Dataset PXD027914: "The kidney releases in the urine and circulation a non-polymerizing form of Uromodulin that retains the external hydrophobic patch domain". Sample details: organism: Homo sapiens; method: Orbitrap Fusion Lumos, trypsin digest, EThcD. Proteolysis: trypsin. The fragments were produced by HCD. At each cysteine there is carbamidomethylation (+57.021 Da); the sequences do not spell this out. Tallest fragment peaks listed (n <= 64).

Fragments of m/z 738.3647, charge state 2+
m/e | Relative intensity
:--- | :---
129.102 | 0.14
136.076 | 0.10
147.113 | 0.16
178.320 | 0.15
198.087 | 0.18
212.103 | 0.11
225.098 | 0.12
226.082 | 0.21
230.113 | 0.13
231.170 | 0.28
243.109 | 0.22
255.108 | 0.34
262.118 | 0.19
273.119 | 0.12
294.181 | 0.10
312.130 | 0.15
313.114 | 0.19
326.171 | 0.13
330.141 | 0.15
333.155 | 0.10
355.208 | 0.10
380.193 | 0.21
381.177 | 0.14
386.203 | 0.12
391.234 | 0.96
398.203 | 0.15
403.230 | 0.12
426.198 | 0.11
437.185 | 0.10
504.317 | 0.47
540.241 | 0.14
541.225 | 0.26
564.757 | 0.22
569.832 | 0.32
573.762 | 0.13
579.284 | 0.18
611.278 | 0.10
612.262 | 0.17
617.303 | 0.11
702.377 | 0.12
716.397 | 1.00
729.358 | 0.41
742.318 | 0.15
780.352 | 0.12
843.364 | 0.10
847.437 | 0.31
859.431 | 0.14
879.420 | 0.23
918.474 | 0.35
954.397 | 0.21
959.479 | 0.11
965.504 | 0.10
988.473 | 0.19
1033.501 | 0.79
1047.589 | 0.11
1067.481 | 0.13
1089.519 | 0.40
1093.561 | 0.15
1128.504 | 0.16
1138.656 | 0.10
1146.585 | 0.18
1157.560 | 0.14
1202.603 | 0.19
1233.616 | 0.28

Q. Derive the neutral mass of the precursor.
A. 1474.715 Da, obtained as 2 × (m/z − 1.00728).

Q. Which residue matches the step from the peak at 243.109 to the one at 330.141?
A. The gap is 87.032, which matches serine (S), residue mass 87.032.

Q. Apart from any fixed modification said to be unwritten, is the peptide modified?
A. No modification to report.

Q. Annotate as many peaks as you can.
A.
147.113 y1
294.181 y2
391.234 y3
504.317 y4
716.397 y6
847.437 y7
918.474 y8
1033.501 y9
1146.585 y10
1233.616 y11
243.109 b2
330.141 b3
129.102 y1-H2O
225.098 b2-H2O
226.082 b2-NH3
312.130 b3-H2O
313.114 b3-NH3
426.198 b4-NH3
540.241 b5-H2O
541.225 b5-NH3
611.278 b6-H2O
612.262 b6-NH3
742.318 b7-H2O
954.397 b9-H2O
1067.481 b10-H2O
729.358 p-H2O 2+
326.171 int. PDL

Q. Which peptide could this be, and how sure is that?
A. QNSIDAMPDLPFK [high, 99%]